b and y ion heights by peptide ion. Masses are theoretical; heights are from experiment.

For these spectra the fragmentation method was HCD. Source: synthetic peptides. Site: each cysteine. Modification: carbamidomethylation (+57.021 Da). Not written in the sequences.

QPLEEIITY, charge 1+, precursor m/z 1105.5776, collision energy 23
```
226.119/0.011 [b2]
283.129/0.017 [y2]
339.203/0.030 [b3]
396.213/0.011 [y3]
468.245/0.070 [b4]
509.297/0.025 [y4]
597.288/0.152 [b5]
638.340/0.019 [y5]
710.372/0.694 [b6]
767.382/0.027 [y6]
823.456/1.000 [b7]
880.466/0.032 [y7]
924.504/0.446 [b8]
977.519/0.026 [y8]
```

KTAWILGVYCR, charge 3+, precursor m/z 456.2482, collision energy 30
```
175.119/0.063 [y1]
230.150/0.014 [b2]
244.137/0.017 [b4²⁺]
249.610/0.048 [y3²⁺]
299.144/0.016 [y4²⁺]
301.187/0.014 [b3]
327.655/0.003 [y5²⁺]
335.150/0.094 [y2]
357.221/0.004 [b6²⁺]
384.197/0.013 [y6²⁺]
385.732/0.002 [b7²⁺]
487.266/0.146 [b4]
498.213/0.509 [y3]
597.281/0.128 [y4]
600.350/0.432 [b5]
654.303/1.000 [y5]
713.434/0.025 [b6]
767.387/0.193 [y6]
770.456/0.095 [b7]
869.524/0.012 [b8]
880.471/0.004 [y7]
```

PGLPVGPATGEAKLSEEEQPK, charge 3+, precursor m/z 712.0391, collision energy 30
```
147.113/0.030 [y1]
155.081/0.594 [b2]
244.166/0.227 [y2]
268.166/0.391 [b3]
365.218/0.062 [b4]
372.224/0.016 [y3]
464.287/0.053 [b5]
501.267/0.037 [y4]
521.308/0.049 [b6]
544.285/0.017 [y9²⁺]
579.804/0.044 [y10²⁺]
630.309/0.022 [y5]
672.836/0.022 [y12²⁺]
723.360/0.045 [y13²⁺]
759.352/0.026 [y6]
807.404/0.147 [y15²⁺]
835.915/0.448 [y16²⁺]
846.384/0.095 [y7]
885.449/0.153 [y17²⁺]
933.976/1.000 [y18²⁺]
959.468/0.086 [y8]
990.518/0.025 [y19²⁺]
1019.029/0.046 [y20²⁺]
1087.563/0.021 [y9]
1158.600/0.034 [y10]
1344.664/0.046 [y12]
1445.712/0.021 [y13]
```

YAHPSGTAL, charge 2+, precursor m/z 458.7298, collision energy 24
```
132.102/0.828 [y1]
203.139/0.326 [y2]
235.113/0.011 [b4²⁺]
304.187/0.009 [y3]
307.140/0.002 [b6²⁺]
357.664/0.048 [b7²⁺]
361.208/0.003 [y4]
372.167/0.183 [b3]
393.182/0.117 [b8²⁺]
545.293/0.047 [y6]
556.251/0.020 [b5]
613.273/0.045 [b6]
682.352/0.020 [y7]
714.321/0.430 [b7]
753.389/0.012 [y8]
785.358/1.000 [b8]
```

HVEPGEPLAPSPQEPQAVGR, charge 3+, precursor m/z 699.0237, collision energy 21
```
175.119/0.010 [y1]
232.140/0.122 [y2]
237.135/0.015 [b2]
314.182/0.033 [y6²⁺]
325.151/0.007 [b6²⁺]
331.209/0.021 [y3]
366.177/0.041 [b3]
373.677/0.200 [b7²⁺]
402.246/0.009 [y4]
430.219/0.181 [b8²⁺]
465.738/0.164 [b9²⁺]
491.259/0.407 [y9²⁺]
514.264/0.022 [b10²⁺]
534.775/0.018 [y10²⁺]
557.780/0.017 [b11²⁺]
583.302/1.000 [y11²⁺]
618.820/0.179 [y12²⁺]
627.357/0.121 [y6]
649.294/0.250 [b6]
670.336/0.012 [b13²⁺]
723.889/0.098 [y14²⁺]
734.857/0.026 [b14²⁺]
756.400/0.033 [y7]
859.431/0.160 [b8]
865.447/0.009 [y17²⁺]
882.931/0.023 [b17²⁺]
884.458/0.018 [y8]
930.468/0.611 [b9]
932.465/0.138 [b18²⁺]
981.511/0.153 [y9]
1068.543/0.043 [y10]
1114.553/0.092 [b11]
1165.596/0.345 [y11]
1236.633/0.017 [y12]
1468.707/0.020 [b14]
```

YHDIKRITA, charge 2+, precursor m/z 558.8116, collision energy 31
```
191.103/0.029 [y2]
301.130/0.471 [b2]
416.156/0.171 [b3]
460.288/0.052 [y4]
477.280/0.709 [y8²⁺]
514.288/0.057 [b8²⁺]
588.383/0.118 [y5]
701.467/0.241 [y6]
816.494/1.000 [y7]
```

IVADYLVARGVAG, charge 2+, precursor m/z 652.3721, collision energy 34
```
147.076/0.092 [y2]
213.160/0.750 [b2]
246.145/0.005 [y3]
284.197/0.083 [b3]
303.166/0.006 [y4]
399.224/0.113 [b4]
453.264/0.004 [y9²⁺]
459.267/0.103 [y5]
501.293/0.005 [b9²⁺]
529.803/0.008 [b10²⁺]
530.305/0.299 [y6]
562.287/0.088 [b5]
629.373/0.455 [y7]
675.371/0.018 [b6]
742.457/0.384 [y8]
774.440/0.004 [b7]
905.520/0.424 [y9]
1001.578/0.025 [b9]
1020.547/0.296 [y10]
1058.599/0.050 [b10]
1091.584/1.000 [y11]
1157.668/0.025 [b11]
1190.653/0.111 [y12]
```

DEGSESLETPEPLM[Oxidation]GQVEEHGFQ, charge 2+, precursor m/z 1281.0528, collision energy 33
```
147.076/0.198 [y1]
245.077/0.603 [b2]
294.145/0.106 [y2]
302.098/0.697 [b3]
351.166/0.081 [y3]
389.130/0.503 [b4]
488.225/0.761 [y4]
518.173/0.500 [b5]
605.205/0.739 [b6]
617.268/0.378 [y5]
694.319/0.525 [y12²⁺]
718.289/0.450 [b7]
746.310/0.646 [y6]
807.367/0.420 [y14²⁺]
845.379/0.451 [y7]
847.332/0.459 [b8]
857.891/0.210 [y15²⁺]
948.379/0.419 [b9]
1030.459/0.812 [y9]
1177.494/0.342 [y10]
1387.631/1.000 [y12]
1613.726/0.377 [y14]
```

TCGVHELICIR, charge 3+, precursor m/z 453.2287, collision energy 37
```
175.119/0.370 [y1]
262.086/0.081 [b2]
278.121/0.056 [b5²⁺]
288.203/0.146 [y2]
319.107/0.067 [b3]
342.642/0.032 [b6²⁺]
418.175/0.017 [b4]
448.234/0.574 [y3]
470.755/0.435 [y7²⁺]
548.800/0.051 [y9²⁺]
555.234/0.089 [b5]
561.318/0.591 [y4]
628.816/0.069 [y10²⁺]
674.402/0.931 [y5]
684.277/0.043 [b6]
797.361/0.011 [b7]
803.444/1.000 [y6]
940.503/0.283 [y7]
1039.572/0.033 [y8]
1096.593/0.011 [y9]
```

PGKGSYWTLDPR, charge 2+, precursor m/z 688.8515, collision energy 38
```
155.081/0.014 [b2]
175.119/0.135 [y1]
272.172/1.000 [y2]
283.176/0.050 [b3]
340.198/0.021 [b4]
387.199/0.002 [y3]
427.230/0.015 [b5]
500.283/0.003 [y4]
590.293/0.024 [b6]
601.330/0.010 [y5]
776.373/0.016 [b7]
787.410/0.015 [y6]
877.420/0.008 [b8]
950.473/0.011 [y7]
990.504/0.008 [b9]
1037.505/0.008 [y8]
1094.526/0.027 [y9]
1105.531/0.027 [b10]
1202.584/0.001 [b11]
1222.621/0.002 [y10]
1279.643/0.007 [y11]
```

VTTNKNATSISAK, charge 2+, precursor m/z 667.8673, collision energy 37
```
147.113/0.996 [y1]
201.123/0.605 [b2]
218.150/0.487 [y2]
305.182/1.000 [y3]
606.346/0.395 [y6]
618.333/0.280 [y12²⁺]
677.383/0.353 [y7]
791.426/0.876 [y8]
919.521/0.361 [y9]
1033.564/0.299 [y10]
1134.611/0.234 [y11]
```

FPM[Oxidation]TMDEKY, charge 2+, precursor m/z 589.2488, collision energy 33
```
182.081/0.500 [y1]
245.128/0.253 [b2]
310.176/0.292 [y2]
392.164/0.041 [b3]
439.219/0.233 [y3]
515.715/1.000 [y8²⁺]
554.246/0.095 [y4]
685.286/0.035 [y5]
739.279/0.235 [b6]
786.334/0.189 [y6]
868.322/0.116 [b7]
933.369/0.374 [y7]
996.417/0.048 [b8]
1030.422/0.155 [y8]
```